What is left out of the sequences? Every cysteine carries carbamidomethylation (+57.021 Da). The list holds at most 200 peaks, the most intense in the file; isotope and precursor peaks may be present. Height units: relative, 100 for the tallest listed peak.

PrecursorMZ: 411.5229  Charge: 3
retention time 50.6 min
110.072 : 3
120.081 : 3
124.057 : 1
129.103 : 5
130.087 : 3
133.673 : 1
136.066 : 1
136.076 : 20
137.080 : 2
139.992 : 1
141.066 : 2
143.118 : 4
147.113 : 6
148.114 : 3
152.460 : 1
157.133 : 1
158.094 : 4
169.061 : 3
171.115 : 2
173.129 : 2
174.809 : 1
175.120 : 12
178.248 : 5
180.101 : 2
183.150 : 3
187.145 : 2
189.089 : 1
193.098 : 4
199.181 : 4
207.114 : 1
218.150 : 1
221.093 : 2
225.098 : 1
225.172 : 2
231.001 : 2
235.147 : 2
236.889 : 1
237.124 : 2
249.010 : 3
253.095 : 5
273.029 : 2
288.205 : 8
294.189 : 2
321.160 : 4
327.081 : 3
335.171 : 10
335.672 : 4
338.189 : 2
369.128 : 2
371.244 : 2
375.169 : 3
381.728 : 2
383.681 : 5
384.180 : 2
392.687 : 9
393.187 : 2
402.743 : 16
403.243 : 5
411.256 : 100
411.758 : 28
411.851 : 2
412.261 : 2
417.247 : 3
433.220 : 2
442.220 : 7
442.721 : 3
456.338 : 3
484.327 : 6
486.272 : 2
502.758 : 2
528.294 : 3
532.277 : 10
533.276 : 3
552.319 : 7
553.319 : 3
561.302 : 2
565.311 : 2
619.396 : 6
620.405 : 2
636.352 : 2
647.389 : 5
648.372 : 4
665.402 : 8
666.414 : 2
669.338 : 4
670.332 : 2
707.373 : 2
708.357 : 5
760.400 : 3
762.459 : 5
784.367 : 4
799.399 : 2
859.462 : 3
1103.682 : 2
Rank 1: EGYVDHDELR [confident]
Modified residues: none; Chemical formula: C52H77N15O20; Theoretical neutral mass: 1231.5469 Da; Backbone bonds with an ion: 7 of 9; Species: Caenorhabditis elegans; Observed mass: 1231.547 Da; Order not shown by the fragments: E1-Y3
Assignments: immonium H 110.072, immonium Y 136.076, immonium Y isotope 137.080, y(1)-NH3 158.094, b(2)-H2O 169.061, y(1) 175.120, y(2) 288.205, y(5)++ 335.171, y(5)++ isotope 335.672, y(6)-H2O++ 383.681, y(6)-H2O++ isotope 384.180, y(6)++ 392.687, y(6)++ isotope 393.187, y(3) 417.247, y(7)-H2O++ 433.220, y(7)++ 442.220, y(7)++ isotope 442.721, y(4) 532.277, y(4) isotope 533.276, y(5) 669.338, y(6) 784.367

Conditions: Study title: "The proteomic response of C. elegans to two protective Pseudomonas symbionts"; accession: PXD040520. Derived from Caenorhabditis elegans. Sample details: material: whole body; genotype: wild type; treatment: Pseudomonas lurida MYb11; time: 12 h post L4 (young adult); medium: peptone-free medium plates. The protease here was trypsin. Note that the data were acquired on Orbitrap Fusion Lumos with HCD fragmentation.